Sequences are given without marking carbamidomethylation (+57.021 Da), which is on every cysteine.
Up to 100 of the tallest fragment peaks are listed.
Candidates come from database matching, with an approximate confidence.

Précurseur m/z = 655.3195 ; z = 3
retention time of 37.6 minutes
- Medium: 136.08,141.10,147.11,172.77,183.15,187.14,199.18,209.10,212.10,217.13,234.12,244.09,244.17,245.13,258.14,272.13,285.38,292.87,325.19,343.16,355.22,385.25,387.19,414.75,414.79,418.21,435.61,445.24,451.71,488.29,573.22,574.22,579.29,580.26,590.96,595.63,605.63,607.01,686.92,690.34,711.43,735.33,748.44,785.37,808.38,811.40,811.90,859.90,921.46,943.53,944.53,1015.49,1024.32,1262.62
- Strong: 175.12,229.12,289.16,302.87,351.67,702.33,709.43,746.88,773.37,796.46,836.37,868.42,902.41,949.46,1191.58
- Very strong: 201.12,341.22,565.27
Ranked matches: unassigned

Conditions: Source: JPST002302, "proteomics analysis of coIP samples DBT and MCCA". The analysed material came from Mus musculus. Digestion was done with trypsin. Instrument: Q Exactive (fragmentation by HCD).